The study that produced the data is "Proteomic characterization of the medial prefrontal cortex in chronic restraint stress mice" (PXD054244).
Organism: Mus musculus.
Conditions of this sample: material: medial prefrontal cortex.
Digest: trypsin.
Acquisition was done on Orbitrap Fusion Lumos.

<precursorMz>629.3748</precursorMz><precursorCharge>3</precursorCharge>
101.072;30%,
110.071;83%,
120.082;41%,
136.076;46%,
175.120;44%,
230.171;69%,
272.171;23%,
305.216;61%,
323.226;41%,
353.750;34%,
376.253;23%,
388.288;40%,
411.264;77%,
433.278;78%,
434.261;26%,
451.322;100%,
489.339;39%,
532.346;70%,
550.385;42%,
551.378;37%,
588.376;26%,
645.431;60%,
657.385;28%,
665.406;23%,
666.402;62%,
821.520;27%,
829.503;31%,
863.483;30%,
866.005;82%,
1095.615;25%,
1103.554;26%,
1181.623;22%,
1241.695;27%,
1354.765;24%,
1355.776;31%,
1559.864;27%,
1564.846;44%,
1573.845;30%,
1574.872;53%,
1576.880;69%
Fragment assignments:
101.07 Q immonium
120.08 F immonium
305.22 tag ion
353.75 y3^2+
411.26 y4^2+
433.28 b1
451.32 y1
532.35 b2
550.39 y2
645.43 b3
821.52 y4
1241.70 y8
1354.77 y9
1355.78 y9 iso1
Likeliest peptide: [TMTpro]-QVLFSADDRVK[TMTpro]
Match probability: 99%
Competing matches: none in contention
Mods: a TMTpro tag on the N-terminus and a TMTpro tag on K11 | Elemental formula: C72[13C]14H142N18[15N]4O24 | Calculated mass: 1885.0918 Da | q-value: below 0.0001 | Source protein: Fructose-bisphosphate aldolase C (Aldoc, P05063) | Residues: 61-71 | Observed mass: 1885.103 Da | Order not fixed by the main ion series: F4-D7